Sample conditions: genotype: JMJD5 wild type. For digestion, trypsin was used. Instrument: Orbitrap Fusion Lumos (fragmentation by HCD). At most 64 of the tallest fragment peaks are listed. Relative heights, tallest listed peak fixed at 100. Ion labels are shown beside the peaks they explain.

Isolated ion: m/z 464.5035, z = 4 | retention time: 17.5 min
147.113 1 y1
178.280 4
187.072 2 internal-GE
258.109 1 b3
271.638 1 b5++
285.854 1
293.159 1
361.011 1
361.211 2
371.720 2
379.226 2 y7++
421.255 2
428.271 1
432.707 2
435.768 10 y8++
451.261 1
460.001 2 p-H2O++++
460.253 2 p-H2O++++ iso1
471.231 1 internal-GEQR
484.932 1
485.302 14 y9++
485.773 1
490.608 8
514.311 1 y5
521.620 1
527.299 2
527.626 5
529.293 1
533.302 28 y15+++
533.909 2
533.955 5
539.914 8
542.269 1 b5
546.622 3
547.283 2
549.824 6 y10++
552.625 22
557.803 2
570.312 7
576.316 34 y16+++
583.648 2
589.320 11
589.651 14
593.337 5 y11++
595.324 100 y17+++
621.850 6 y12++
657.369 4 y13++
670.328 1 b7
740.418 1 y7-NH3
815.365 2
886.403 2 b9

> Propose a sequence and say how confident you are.
AGEQRAGSEVISRGGPRK (0.99)

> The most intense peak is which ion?
The signal at m/z 595.324 is annotated y17+++: the last 17 residues (GEQRAGSEVISRGGPRK), charge 3+.

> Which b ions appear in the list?
b3, b5, b7 and b9.

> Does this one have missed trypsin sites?
3, namely after R5, R13 and R17.

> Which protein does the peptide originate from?
TRIO and F-actin-binding protein (TRIOBP, Q9H2D6, Homo sapiens), residues 1918 to 1935.